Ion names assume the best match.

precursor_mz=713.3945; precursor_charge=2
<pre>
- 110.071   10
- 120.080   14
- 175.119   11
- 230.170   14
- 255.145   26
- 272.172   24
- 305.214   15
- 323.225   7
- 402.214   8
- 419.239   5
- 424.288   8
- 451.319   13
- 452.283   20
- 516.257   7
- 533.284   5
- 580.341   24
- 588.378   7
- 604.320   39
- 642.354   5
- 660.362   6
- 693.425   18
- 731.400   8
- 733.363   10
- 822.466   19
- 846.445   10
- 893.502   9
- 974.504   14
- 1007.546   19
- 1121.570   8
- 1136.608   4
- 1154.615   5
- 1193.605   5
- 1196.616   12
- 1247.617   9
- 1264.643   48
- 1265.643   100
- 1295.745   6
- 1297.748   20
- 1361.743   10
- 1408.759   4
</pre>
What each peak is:
120.080	immonium F
175.119	y1
255.145	y2-NH3
272.172	y2
305.214	whole tag
402.214	y3-NH3
419.239	y3
424.288	a1
452.283	b1
516.257	y4-NH3
533.284	y4
580.341	b2
604.320	y5
693.425	b3
733.363	y6
822.466	b4
846.445	y7
893.502	b5
974.504	y8
1007.546	b6
1136.608	b7-H2O
1154.615	b7
Ranking:
1. (tmtpro)-FQIEANFPR - secure
Chemical formula: C60[13C]7H101N15[15N]2O17
Cleavages seen: 8 of 8
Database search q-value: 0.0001
Protein match: FAS-associated factor 2 (Faf2, Q3TDN2)
Position in protein: 401-409
Protein's organism: Mus musculus
Stretches of unproven order: none

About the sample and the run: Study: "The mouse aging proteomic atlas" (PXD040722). The sample was obtained from Mus musculus. Conditions of this sample: strain: C57BL/6J; genotype: wild type; mixed in run: ages 6, 15, 24 and 30 months. The digest was prepared with trypsin. Spectra were acquired on Orbitrap Fusion Lumos.